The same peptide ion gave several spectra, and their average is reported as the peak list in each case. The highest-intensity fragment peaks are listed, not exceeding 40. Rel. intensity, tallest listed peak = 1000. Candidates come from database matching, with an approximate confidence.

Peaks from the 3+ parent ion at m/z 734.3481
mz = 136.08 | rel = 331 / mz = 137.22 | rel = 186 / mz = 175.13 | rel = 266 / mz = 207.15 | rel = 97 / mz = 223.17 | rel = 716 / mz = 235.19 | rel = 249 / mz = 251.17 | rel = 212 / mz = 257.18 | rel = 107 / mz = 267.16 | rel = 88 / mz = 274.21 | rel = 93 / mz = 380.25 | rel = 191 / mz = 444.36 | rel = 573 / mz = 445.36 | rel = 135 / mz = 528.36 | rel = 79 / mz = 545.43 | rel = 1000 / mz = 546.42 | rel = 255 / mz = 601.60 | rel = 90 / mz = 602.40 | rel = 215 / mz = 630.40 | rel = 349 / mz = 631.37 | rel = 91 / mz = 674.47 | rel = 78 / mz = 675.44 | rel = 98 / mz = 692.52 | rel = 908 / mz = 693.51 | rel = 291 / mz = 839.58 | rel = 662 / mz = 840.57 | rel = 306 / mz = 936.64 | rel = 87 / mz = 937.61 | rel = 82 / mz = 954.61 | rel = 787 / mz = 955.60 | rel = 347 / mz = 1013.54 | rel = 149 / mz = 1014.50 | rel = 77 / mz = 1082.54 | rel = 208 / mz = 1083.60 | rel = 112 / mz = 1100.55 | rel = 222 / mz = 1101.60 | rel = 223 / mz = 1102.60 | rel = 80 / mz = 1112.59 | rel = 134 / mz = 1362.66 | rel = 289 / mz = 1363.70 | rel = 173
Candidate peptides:
1) SYELHPDGNSFDFFTGLVR (0.99)
Mods: none
Theoretical neutral mass: 2200.0225 Da
Bonds covered: 12 of 18
Order not fixed by the main ion series: S1-Y2, L4-H5, P6-N9, G16-L17
Ion assignments:
ion	m/z
imm(Y)	136.08
y1	175.13
a2	223.17
b2	251.17
y2-NH3	257.18
y2	274.21
b3	380.25
y4	444.36
y4 M+1	445.36
y5-NH3	528.36
y5	545.43
y5 M+1	546.42
a5 or y16-H2O+++	602.40
b5	630.40
b5 M+1	631.37
y6-H2O	674.47
y6-NH3	675.44
y6	692.52
y6 M+1	693.51
y7	839.58
y7 M+1	840.57
y8-H2O	936.64
y8	954.61
y8 M+1	955.60
b9	1013.54
b9 M+1	1014.50
b10-H2O	1082.54
b10-H2O M+1	1083.60
b10	1100.55
y9	1101.60
y9 M+1	1102.60
b12	1362.66
b12 M+1	1363.70

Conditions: Taxon: Zea mays. Tandem mass spectra were obtained by HCD. Fragments were measured at unit resolution, so match them within 0.5 m/z.